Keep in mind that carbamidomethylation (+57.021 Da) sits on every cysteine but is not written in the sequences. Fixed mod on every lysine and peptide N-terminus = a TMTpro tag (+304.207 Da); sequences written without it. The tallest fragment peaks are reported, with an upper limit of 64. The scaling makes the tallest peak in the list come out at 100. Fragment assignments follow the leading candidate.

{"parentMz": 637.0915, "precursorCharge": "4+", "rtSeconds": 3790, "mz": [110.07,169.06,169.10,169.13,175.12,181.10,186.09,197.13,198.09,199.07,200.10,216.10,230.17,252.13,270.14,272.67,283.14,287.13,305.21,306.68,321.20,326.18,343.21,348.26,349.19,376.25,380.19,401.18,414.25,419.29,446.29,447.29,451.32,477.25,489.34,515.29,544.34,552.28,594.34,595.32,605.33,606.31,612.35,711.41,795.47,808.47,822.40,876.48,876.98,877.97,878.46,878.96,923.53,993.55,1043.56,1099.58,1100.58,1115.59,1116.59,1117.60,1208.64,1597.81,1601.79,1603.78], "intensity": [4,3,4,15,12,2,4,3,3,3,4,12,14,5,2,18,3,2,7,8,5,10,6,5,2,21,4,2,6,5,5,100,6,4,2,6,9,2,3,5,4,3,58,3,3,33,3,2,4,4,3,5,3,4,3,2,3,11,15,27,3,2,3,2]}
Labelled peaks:
y1	175.12
y3	343.21
y4	414.25
y5	515.29
y6	612.35
y6^2	306.68
y7	711.41
y8	808.47
y10	993.55
y12	1208.64
b1	376.25
b2	447.29
b3	544.34
b6	795.47
b7	923.53
y3-NH3	326.18
y6-H2O	594.34
y6-NH3	595.32
a1	348.26
a2	419.29
AP internal	169.10
PV-CO internal	169.13
GQ internal	186.09
PV internal	197.13
QS-H2O internal	198.09
QA internal	200.10
QS internal	216.10
PPG internal	252.13
PTA internal	270.14
PGQ internal	283.14
SQA internal	287.13
PPPG internal	349.19
PPGQ internal	380.19
GQSQ internal	401.18
PPPGQ internal	477.25
tag ion	305.21
Potential peptides:
1) AAPPPGQSQAQSQGQPVPTAPAR, 99%
Modifications: only the fixed ones; Chemical formula: C103[13C]7H178N32[15N]2O35; Theoretical neutral mass: 2544.3369 Da; Intensity explained: 70%; Precursor neutral mass: 2544.337 Da; Stretches of unproven order: P4-G6, S8-Q11, S12-Q13, G14-Q15, P21-A22

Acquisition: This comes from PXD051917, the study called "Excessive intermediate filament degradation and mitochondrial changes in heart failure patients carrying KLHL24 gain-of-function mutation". The sample comes from Homo sapiens. Cleavage enzyme: trypsin. Fragmentation by HCD; spectra measured on Orbitrap Exploris 480.